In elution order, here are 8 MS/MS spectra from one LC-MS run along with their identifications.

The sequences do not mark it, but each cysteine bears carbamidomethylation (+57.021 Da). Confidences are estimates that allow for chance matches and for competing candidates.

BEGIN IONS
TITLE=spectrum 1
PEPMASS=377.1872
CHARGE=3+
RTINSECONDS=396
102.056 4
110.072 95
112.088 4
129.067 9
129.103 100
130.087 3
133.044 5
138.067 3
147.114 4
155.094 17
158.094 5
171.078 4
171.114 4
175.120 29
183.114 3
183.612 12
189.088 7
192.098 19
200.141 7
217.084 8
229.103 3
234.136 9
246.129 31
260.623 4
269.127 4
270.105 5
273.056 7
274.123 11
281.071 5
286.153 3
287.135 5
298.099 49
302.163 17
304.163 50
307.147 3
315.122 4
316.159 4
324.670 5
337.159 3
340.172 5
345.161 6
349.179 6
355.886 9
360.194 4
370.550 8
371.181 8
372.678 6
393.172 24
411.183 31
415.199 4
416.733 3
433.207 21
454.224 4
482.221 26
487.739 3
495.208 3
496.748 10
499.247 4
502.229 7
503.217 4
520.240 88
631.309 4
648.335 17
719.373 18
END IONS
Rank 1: HCIAKSQ[+0.9840]ER (very strong, 99%)
Chemical formula: C45H76N16O16S
Matched peaks:
102.056,imm. E
110.072,imm. H
112.088,imm. R-17
133.044,imm. C(cam)
158.094,y1-17
175.120,y1
189.088,internal SQ[+0.9840]-28
200.141,internal AK
217.084,internal SQ[+0.9840]
246.129,internal CI-28
260.623,y4^2
270.105,a2
274.123,internal CI
286.153,y2-18
287.135,y2-17
298.099,b2
304.163,y2
316.159,y5-17^2
324.670,y5^2
340.172,b6-18^2
345.161,internal CIA
349.179,b6^2
360.194,y6^2
371.181,p-18^3
393.172,b3-18
411.183,b3
415.199,y3-18
416.733,y7^2
433.207,y3
454.224,a4
482.221,b4
487.739,y8-18^2
496.748,y8^2
502.229,y4-18
503.217,y4-17
520.240,y4
631.309,y5-17
648.335,y5
719.373,y6

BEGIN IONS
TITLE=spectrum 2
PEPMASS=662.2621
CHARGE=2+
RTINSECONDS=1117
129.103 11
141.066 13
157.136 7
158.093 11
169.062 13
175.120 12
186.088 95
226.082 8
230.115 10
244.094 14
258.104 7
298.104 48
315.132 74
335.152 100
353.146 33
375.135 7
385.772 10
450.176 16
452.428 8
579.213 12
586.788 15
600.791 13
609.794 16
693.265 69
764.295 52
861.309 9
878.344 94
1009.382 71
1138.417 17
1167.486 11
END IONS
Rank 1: ANEMNANEDCR (very strong, 99%)
Chemical formula: C48H78N18O22S2
Matched peaks:
158.093,a2
169.062,b2-17
175.120,y1
186.088,b2
226.082,internal NE-18
244.094,internal NE
298.104,b3-17
315.132,b3
335.152,y2
375.135,internal NEM
450.176,y3
579.213,y4
693.265,y5
764.295,y6
861.309,y7-17
878.344,y7
1009.382,y8
1138.417,y9

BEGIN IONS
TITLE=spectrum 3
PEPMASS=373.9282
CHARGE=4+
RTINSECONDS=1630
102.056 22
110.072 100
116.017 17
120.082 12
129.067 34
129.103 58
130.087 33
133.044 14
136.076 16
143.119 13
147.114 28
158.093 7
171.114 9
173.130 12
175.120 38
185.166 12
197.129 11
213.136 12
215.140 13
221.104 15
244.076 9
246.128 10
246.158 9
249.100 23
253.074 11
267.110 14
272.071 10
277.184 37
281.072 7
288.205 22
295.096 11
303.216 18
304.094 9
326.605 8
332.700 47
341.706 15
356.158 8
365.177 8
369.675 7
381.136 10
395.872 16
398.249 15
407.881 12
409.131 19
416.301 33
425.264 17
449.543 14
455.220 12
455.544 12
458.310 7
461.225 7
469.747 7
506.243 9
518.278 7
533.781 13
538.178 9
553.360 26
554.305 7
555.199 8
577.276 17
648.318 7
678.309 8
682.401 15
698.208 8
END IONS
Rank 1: [-17.0265]-QCHECIEHIRK (very strong, 99%)
Chemical formula: C61H97N21O19S2
Matched peaks:
102.056,imm. E
110.072,imm. H
129.103,y1-18
130.087,y1-17
133.044,imm. C(cam)
147.114,y1
244.076,a2
249.100,internal HE-18
267.110,internal HE
272.071,b2
277.184,y4^2
303.216,y2
332.700,y5-18^2
341.706,y5^2
369.675,p-17^4
381.136,a3
398.249,y6^2
407.881,y9^3
409.131,b3
416.301,y3
461.225,y10^3
469.747,y7-17^2
533.781,y8-18^2
538.178,b4
553.360,y4
682.401,y5
698.208,b5

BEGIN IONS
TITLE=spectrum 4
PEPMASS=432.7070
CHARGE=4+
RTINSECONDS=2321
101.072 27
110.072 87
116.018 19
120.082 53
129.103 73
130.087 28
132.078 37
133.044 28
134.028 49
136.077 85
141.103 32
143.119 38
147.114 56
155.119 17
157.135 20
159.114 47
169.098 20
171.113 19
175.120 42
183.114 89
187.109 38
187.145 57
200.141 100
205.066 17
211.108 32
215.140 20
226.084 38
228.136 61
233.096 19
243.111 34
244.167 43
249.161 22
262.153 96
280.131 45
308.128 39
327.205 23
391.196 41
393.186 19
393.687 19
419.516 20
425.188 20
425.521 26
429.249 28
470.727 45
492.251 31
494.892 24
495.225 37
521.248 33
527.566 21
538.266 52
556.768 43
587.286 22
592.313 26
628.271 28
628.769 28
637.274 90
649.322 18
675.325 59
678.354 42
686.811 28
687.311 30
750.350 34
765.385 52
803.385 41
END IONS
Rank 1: LNQ[+0.9840]VCATHQHFESR (strong, 90%); or LN[+0.9840]QVCATHQHFESR (very weak, 5%)
The doubt is over which residue is modified.
Chemical formula: C72H110N24O24S
Matched peaks (top candidate):
101.072,imm. Q
110.072,imm. H
120.082,imm. F
133.044,imm. C(cam)
175.120,y1
200.141,a2
211.108,b2-17
228.136,b2
262.153,y2
391.196,y3
393.186,y6-18^2
470.727,y7^2
521.248,y8^2
538.266,y4
556.768,y9^2
628.271,y10-17^2
628.769,y10-17^2 isotope
675.325,y5
687.311,b6
803.385,y6

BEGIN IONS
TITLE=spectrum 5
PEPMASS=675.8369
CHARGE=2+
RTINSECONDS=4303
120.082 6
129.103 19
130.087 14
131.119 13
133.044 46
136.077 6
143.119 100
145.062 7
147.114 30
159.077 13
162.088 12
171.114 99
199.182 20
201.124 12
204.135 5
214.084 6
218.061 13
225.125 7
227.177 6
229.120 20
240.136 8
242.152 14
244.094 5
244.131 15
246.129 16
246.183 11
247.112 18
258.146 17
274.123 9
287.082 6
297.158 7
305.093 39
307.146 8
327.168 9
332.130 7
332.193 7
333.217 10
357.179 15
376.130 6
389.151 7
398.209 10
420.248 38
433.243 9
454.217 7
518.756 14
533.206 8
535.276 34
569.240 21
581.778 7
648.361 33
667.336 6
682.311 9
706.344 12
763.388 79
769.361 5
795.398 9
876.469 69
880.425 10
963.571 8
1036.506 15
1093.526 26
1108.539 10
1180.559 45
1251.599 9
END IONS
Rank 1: VASGCLDIN[+0.9840]SSVK (very strong, 99%)
Chemical formula: C55H95N15O22S
Matched peaks:
129.103,y1-18
130.087,y1-17
133.044,imm. C(cam)
143.119,a2
145.062,internal SG
147.114,y1
159.077,internal AS
171.114,b2
201.124,internal LD-28
218.061,internal GC
229.120,internal LD
240.136,b3-18
246.129,internal CL-28
246.183,y2
258.146,b3
274.123,internal CL
287.082,internal SGC-18
297.158,b4-18
305.093,internal SGC
333.217,y3
376.130,internal ASGC
389.151,internal CLD
420.248,y4
518.756,y9^2
535.276,y5
581.778,y11-18^2
648.361,y6
763.388,y7
876.469,y8
1036.506,y9
1093.526,y10
1180.559,y11
1251.599,y12

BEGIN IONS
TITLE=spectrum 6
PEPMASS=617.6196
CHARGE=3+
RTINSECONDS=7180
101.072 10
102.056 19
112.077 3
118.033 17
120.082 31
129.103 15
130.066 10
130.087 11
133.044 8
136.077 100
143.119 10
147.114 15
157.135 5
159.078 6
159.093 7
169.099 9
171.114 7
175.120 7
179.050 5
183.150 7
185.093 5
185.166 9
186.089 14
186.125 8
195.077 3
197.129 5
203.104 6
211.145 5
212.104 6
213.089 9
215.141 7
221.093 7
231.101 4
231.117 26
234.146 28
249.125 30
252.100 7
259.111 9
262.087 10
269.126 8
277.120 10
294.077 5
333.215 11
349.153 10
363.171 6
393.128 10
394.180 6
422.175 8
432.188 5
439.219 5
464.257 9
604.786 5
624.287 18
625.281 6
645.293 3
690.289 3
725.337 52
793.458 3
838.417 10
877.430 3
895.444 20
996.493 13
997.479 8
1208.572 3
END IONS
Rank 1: EFYGQTETGLTCMVSK (very strong, 99%)
Chemical formula: C79H123N19O28S2
Matched peaks:
101.072,imm. Q
102.056,a1
120.082,imm. F
129.103,y1-18
130.087,y1-17
133.044,imm. C(cam)
136.077,imm. Y
143.119,internal GL-28
147.114,y1
159.078,internal TG
171.114,internal GL
186.089,internal GQ
197.129,internal LT-18
203.104,internal TE-28
213.089,internal TE-18
215.141,internal LT
221.093,internal YG
231.101,internal TE
231.117,internal MV
234.146,y2
249.125,a2
259.111,b2-18
262.087,internal TC
277.120,b2
333.215,y3
349.153,internal YGQ
363.171,y6^2
393.128,internal TCM
422.175,b3-18
439.219,y8-18^2
464.257,y4
604.786,y11-18^2
624.287,y5
725.337,y6
838.417,y7
877.430,y8-18
895.444,y8
996.493,y9
1208.572,y11-18

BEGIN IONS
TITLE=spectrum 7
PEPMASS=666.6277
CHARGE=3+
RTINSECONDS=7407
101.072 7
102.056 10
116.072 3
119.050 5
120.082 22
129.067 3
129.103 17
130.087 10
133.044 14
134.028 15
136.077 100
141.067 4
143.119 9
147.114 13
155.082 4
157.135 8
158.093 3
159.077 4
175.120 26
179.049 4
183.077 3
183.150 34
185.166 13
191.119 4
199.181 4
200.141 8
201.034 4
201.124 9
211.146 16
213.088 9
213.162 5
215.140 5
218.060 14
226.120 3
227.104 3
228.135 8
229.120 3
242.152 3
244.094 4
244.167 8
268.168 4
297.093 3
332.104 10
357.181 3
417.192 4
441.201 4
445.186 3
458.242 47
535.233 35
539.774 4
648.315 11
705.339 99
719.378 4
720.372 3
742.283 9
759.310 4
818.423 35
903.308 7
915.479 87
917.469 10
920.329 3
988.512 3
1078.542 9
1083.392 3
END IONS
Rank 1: GCNIEN[+0.9840]ACYPLGICAER (very strong, 99%)
Chemical formula: C81H128N24O29S3
Matched peaks:
102.056,imm. E
133.044,imm. C(cam)
136.077,imm. Y
158.093,y1-17
175.120,y1
183.150,internal PL-28
200.141,internal NI-28
211.146,internal PL
218.060,b2
228.135,internal NI
268.168,internal PLG
332.104,b3
357.181,internal NIE
417.192,a4
445.186,b4
458.242,y8^2
535.233,y4
539.774,y9^2
648.315,y5
705.339,y6
742.283,b7-18
818.423,y7
903.308,b8-17
915.479,y8
920.329,b8
1078.542,y9
1083.392,b9

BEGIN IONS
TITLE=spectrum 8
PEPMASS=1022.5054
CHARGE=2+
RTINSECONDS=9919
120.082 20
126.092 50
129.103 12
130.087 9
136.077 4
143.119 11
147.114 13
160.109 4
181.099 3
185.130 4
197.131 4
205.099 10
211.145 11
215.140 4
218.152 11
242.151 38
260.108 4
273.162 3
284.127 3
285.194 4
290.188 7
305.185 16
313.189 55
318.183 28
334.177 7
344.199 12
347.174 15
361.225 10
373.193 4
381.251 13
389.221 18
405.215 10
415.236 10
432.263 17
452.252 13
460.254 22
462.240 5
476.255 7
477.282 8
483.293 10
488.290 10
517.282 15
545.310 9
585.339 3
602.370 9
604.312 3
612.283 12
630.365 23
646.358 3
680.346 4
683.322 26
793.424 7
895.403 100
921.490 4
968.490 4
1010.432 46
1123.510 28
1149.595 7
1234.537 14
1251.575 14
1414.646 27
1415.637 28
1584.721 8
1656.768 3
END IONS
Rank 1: FGIAAK[+42.0106]YQIDPDACFSAK (very strong, 99%)
Chemical formula: C93H138N22O28S
Matched peaks:
120.082,imm. F
126.092,imm. K(ac)-17
129.103,y1-18
130.087,y1-17
136.077,imm. Y
143.119,imm. K(ac)
147.114,y1
185.130,internal IA
205.099,b2
218.152,y2
242.151,internal AK[+42.0106]
284.127,internal PDA
290.188,a3
305.185,y3
313.189,internal AAK[+42.0106]
318.183,b3
334.177,internal K[+42.0106]Y
361.225,a4
389.221,b4
405.215,internal AK[+42.0106]Y
432.263,a5
452.252,y4
460.254,b5
462.240,internal K[+42.0106]YQ
476.255,internal AAK[+42.0106]Y
602.370,a6
612.283,y5
630.365,b6
683.322,y6
793.424,b7
895.403,y8
921.490,b8
1010.432,y9
1123.510,y10
1149.595,b10
1234.537,y11-17
1251.575,y11
1414.646,y12

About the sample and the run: Organism(s): Homo sapiens. Sample conditions: method: Q Exactive, LC-MS/MS. Proteins were digested with trypsin. The technique used to fragment the peptides was HCD.